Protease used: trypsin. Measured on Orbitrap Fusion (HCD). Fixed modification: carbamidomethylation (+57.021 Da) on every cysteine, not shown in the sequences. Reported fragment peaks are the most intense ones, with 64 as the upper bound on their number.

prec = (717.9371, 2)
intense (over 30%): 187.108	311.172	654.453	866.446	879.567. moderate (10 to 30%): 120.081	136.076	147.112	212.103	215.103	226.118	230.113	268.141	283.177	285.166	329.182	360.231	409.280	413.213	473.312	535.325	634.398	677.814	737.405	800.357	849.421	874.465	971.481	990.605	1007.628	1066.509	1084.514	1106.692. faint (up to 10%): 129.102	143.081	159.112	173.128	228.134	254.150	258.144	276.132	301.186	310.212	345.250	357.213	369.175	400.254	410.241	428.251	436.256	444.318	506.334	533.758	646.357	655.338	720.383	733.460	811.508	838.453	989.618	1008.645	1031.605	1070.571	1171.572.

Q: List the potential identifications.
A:
1. AASVVQPQPLVVVK	99%

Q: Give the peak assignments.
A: 129.102 y1-18 | 143.081 b2 | 147.112 y1 | 212.103 b3-18 | 230.113 b3 | 258.144 ASV internal | 301.186 a4 | 310.212 PLV internal | 311.172 b4-18 | 329.182 b4 | 345.250 y3 | 357.213 ASVV internal | 400.254 a5 | 409.280 PLVV internal | 410.241 b5-18 | 428.251 b5 | 436.256 PQPL internal | 444.318 y4 | 535.325 PQPLV internal | 654.453 y6 | 879.567 y8 | 990.605 y9-17 | 1007.628 y9 | 1106.692 y10